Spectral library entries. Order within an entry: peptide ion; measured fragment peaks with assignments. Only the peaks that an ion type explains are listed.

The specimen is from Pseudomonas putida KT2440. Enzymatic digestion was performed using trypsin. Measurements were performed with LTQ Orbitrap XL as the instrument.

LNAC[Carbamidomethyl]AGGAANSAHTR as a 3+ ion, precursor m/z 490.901
228.134; 1.00 b2,
941.458; 0.59 y10,
299.171; 0.52 b3,
506.749; 0.49 y11^2,
1012.489; 0.47 y11,
685.340; 0.44 y6,
756.377; 0.42 y7,
471.231; 0.35 y10^2,
232.075; 0.34 AC[Carbamidomethyl] internal,
571.296; 0.30 y5,
204.079; 0.26 AC[Carbamidomethyl]-28 internal,
186.087; 0.22 NA internal,
133.043; 0.22 imm. C(cam),
442.721; 0.19 y9^2,
211.107; 0.16 b2-17,
276.165; 0.14 y2,
175.119; 0.13 y1,
413.227; 0.13 y3,
586.765; 0.06 y12^2,
884.429; 0.06 y9,
484.262; 0.06 y4,
158.092; 0.06 y1-17,
622.277; 0.06 y13^2
Assignment confidence: 99%

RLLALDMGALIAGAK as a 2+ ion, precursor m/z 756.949
1054.604; 1.00 b10,
346.209; 0.92 y4,
147.113; 0.79 y1,
275.171; 0.74 y3,
129.102; 0.66 y1-18,
682.427; 0.58 b6,
941.522; 0.48 b9,
130.086; 0.34 y1-17,
1167.688; 0.33 b11,
218.149; 0.24 y2,
748.432; 0.23 precursor-17^2,
1366.780; 0.22 b14,
527.811; 0.21 b10^2,
1238.734; 0.21 b12,
831.469; 0.09 y9
Assignment confidence: 99%

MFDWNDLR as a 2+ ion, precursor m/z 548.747
86.097; 1.00 imm. L/I,
120.081; 0.69 imm. F,
251.121; 0.50 a2,
104.053; 0.48 imm. M,
818.376; 0.42 y6,
288.202; 0.26 y2,
175.119; 0.22 y1,
703.348; 0.20 y5,
965.455; 0.08 y7,
159.091; 0.07 imm. W
Assignment confidence: 99%